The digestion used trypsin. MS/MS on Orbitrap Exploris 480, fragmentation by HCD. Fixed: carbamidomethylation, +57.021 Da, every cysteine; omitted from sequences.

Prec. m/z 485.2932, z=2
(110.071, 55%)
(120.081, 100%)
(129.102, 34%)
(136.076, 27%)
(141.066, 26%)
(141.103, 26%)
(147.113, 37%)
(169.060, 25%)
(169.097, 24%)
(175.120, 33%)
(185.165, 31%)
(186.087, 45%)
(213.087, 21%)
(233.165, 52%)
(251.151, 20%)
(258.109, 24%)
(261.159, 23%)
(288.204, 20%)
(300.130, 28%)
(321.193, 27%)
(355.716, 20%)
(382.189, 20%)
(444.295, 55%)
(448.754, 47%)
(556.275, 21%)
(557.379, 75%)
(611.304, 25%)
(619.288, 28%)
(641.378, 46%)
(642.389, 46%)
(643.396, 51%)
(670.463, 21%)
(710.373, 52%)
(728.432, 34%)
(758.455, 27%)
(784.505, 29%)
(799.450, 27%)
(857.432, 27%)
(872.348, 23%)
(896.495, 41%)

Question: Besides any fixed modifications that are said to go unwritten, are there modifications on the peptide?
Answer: No reportable modification.

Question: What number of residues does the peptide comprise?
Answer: The peptide is 9 residues long.

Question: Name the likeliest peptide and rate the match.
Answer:
* ANNLIVLGR 90%

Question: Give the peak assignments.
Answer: 169.060 [b2-NH3], 175.120 [y1], 186.087 [b2], 300.130 [b3], 444.295 [y4], 557.379 [y5], 670.463 [y6], 784.505 [y7]